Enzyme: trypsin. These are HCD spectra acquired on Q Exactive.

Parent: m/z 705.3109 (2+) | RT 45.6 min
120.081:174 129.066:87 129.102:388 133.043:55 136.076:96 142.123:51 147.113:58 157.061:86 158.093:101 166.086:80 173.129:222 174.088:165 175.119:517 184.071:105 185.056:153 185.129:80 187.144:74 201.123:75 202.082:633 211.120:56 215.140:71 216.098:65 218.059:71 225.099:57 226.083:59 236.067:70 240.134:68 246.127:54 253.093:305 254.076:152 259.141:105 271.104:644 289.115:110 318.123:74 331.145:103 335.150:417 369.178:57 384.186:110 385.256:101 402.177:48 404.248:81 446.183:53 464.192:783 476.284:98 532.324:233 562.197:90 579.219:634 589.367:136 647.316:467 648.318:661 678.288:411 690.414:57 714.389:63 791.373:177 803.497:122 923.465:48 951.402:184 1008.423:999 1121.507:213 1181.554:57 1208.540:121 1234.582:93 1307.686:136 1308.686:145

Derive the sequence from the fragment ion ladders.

A precursor at m/z 705.3109 with charge 2+ means a neutral mass of 1408.607 Da.

y ladder from the C-terminus, baseline water + proton = 19.018:
y1 175.119: +156.101 = R
y2 335.150: +160.031 = C(+57.02)
y3 464.192: +129.042 = E
y4 579.219: +115.027 = possibly D
y5 678.288: +99.069 = V
y6 791.373: +113.085 = L/I
y7 951.402: +160.029 = C(+57.02)
y8 1008.423: +57.021 = G
y9 1121.507: +113.084 = L/I
y10 1208.540: +87.033 = S
Whole peptide (MH+) minus the last y ion: 201.07 = possibly N + S (order not shown)

Series: b; read from: N-terminus; start: a proton (1.007):
b2 202.082: +201.075 = possibly N + S (order not shown)
b3 289.115: +87.033 = S

Sequence with mass gaps: {201.075}SLGC(cam)LV{115.027}EC(cam)R. L = Leu or Ile.

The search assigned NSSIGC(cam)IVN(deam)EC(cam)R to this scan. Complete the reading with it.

- NS: calculated 201.075, observed 201.075
- N(deam): calculated 115.027, observed 115.027
The whole peptide comes to 1408.607 Da, against 1408.607 measured.

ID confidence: 99%
Fragment ions:
* 175.119 = y1
* 335.150 = y2
* 464.192 = y3
* 579.219 = y4
* 678.288 = y5
* 791.373 = y6
* 951.402 = y7
* 1008.423 = y8
* 1121.507 = y9
* 1208.540 = y10
* 202.082 = b2
* 289.115 = b3
* 158.093 = y1-NH3
* 318.123 = y2-NH3
* 446.183 = y3-H2O
* 562.197 = y4-NH3
* 184.071 = b2-H2O
* 185.056 = b2-NH3
* 271.104 = b3-H2O
* 384.186 = b4-H2O
* 174.088 = a2
* 173.129 = internal SI-CO
* 201.123 = internal SI
* 218.059 = internal GC(cam)
* 331.145 = internal IGC(cam)
* 133.043 = immonium C(cam)